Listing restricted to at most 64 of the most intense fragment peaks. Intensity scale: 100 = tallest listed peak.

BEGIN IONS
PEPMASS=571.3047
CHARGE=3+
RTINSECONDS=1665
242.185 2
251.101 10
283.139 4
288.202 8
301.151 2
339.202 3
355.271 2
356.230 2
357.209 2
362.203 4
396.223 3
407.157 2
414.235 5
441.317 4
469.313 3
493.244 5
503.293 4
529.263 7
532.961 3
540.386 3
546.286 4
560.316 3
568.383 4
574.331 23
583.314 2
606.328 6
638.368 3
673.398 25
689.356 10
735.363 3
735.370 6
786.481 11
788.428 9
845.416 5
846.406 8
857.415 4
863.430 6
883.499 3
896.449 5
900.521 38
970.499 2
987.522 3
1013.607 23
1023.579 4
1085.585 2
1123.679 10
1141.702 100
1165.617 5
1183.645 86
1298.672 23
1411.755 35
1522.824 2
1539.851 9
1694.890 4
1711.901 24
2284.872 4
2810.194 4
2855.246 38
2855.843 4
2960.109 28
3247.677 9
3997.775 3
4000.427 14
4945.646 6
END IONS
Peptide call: DGKLDPVIGRDEEIR, firm, 99%
Modifications: none; Molecular formula: C72H122N22O26; Mass error: +1.3 ppm; Share of listed intensity explained: 32%; Source protein: Chaperone protein ClpB (clpB, Q9A9T4); Taxon: Caulobacter vibrioides; Precursor neutral mass: 1710.892 Da; Order not shown by the fragments: P6-V7, I8-D11, I14-R15
Fragment annotation:
283.14 b3-H2O+
288.20 y2+
301.15 b3+
396.22 b4-H2O+
414.24 b4+
529.26 b5+
532.96 y14+++
546.29 y4+
857.42 y7-NH3+
970.50 y8-NH3+
987.52 y8+
1183.65 y10+
1298.67 y11+
1411.76 y12+
1522.82 y13-NH3+
1539.85 y13+
1711.90 p+
Apparently also in the isolation window: KLNLVAQSIR/2 at m/z 571.35, with b2+ 242.19, b3+ 356.23, b4+ 469.31, y4+ 503.29, b5+ 568.38, y5+ 574.33, y6+ 673.40, y7+ 786.48, y8+ 900.52, y9+ 1013.61

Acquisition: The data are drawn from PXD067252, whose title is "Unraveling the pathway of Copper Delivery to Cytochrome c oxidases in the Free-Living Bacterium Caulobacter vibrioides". Origin (species): Caulobacter vibrioides NA1000. Recorded for this sample: strain: NA1000; material: whole cells. Proteolysis: trypsin. Measurements were performed with timsTOF Pro as the instrument.